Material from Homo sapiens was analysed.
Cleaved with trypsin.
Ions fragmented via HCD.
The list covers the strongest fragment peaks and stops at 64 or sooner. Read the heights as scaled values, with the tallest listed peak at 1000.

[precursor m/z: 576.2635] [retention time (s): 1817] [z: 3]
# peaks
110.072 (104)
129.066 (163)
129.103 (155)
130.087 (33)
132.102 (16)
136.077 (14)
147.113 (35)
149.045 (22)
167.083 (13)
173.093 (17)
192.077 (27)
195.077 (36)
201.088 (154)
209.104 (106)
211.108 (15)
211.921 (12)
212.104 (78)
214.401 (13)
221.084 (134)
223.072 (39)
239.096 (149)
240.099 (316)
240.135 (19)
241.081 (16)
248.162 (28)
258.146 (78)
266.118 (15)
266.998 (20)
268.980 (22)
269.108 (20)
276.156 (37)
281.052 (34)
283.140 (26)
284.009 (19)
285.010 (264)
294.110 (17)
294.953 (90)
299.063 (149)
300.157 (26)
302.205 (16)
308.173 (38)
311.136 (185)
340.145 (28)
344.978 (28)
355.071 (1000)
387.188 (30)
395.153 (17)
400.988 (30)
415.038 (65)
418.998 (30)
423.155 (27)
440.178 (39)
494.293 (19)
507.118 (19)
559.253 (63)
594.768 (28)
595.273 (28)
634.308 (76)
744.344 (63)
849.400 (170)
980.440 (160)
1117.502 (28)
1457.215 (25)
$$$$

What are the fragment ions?
240.099,b2
311.136,b3
849.400,y7
980.440,y8
129.103,y1-H2O
110.072,imm(H)
258.146,y2-H2O
212.104,a2
634.308,y5
559.253,y9 2+
744.344,y13 2+
440.178,b4
223.072,b2-NH3
308.173,int. VAH
276.156,y2
147.113,y1
130.087,y1-NH3
387.188,y3-H2O
340.145,int. AHM
595.273,y10 2+ M+1
1117.502,y9
594.768,y10 2+
423.155,b4-NH3
300.157,int. AEV
283.140,a3
294.110,b3-NH3

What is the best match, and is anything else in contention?
(-17.03)-QQAEVAHMSQTQEEK (confidence 99%)